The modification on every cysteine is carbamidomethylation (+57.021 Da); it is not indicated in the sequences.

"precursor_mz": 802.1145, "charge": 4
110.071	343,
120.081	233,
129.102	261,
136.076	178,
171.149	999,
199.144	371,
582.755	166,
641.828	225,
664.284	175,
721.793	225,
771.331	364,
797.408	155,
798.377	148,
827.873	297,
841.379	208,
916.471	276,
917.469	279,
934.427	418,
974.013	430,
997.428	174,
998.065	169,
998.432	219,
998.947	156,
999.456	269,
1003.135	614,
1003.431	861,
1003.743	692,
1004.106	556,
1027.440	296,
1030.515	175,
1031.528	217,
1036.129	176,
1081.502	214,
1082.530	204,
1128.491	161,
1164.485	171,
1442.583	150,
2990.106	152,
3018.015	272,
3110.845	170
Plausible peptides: {"VVDELEHQMQEGGVIVDYHGCDFFPER": "strong, 90%"}
Modifications: only the fixed ones
Formula: C140H205N37O46S2
Calculated monoisotopic mass: 3204.4281 Da
Explained intensity: 45%
Protein: Adenylate kinase isoenzyme 6 (Ak6, Q8VCP8)
Protein's organism: Mus musculus
Fragment assignments:
- H immonium, 110.071
- F immonium, 120.081
- Y immonium, 136.076
- a2, 171.149
- b2, 199.144
- y9^2, 582.755
- y10^2, 664.284
- y11^2, 721.793
- y12^2, 771.331
- y13^2, 827.873
- y16^2, 934.427
- y17^2, 998.947
- y17^2+i, 999.456
- y8, 1027.440
- y26^3, 1036.129
- b9, 1081.502
- y19^2, 1128.491
- y9, 1164.485
- y11, 1442.583

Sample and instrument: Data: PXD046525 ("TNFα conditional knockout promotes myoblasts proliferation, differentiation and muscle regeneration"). The sample originates from Mus musculus. Digestion protease: trypsin. The fragmentation method was HCD, and the measurements were made on Orbitrap Exploris 480.